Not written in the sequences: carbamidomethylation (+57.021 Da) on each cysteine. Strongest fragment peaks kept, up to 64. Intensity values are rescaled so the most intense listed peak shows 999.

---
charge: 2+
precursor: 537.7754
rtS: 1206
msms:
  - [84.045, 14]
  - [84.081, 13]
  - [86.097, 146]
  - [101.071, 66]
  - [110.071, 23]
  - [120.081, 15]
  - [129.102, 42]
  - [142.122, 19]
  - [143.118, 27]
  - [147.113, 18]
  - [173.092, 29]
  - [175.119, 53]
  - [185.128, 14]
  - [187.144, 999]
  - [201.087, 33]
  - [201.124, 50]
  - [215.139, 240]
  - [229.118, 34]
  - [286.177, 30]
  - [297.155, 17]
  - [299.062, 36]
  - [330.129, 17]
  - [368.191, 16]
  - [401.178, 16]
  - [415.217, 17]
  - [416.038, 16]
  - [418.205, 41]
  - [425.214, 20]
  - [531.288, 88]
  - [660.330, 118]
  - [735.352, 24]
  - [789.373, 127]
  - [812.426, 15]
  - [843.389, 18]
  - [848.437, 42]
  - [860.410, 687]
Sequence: TIAEEINER 99%
Modified residues: none; Molecular formula: C44H75N13O18; Monoisotopic mass: 1073.5353 Da; Error: +0.9 ppm; Cleavages seen: 6 of 8; From protein: E3 UFM1-protein ligase 1 homolog (NEZAVI_LOCUS2250, A0A9P0H1A9); Residues: 122-130; Organism: Nezara viridula; Order taken from the database: T1-I2, N7-E8
What each peak is: imm. E-H2O (84.045), imm. L/I (86.097), AE-CO internal (173.092), y1 (175.119), IA internal (185.128), a2 (187.144), AE internal (201.087), b2 (215.139), b3 (286.177), AEE internal (330.129), y3-NH3 (401.178), b4 (415.217), y3 (418.205), y4 (531.288), y5 (660.330), y6 (789.373), y7-NH3 (843.389), y7 (860.410)

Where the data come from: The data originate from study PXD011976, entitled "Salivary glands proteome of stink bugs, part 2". Organism of origin: Nezara viridula. Sample details: material: salivary glands; sex and stage: mature female; extract: soluble protein extract, trypsin digest. Proteins were subjected to digestion with trypsin. For these measurements the instrument was Q Exactive Plus.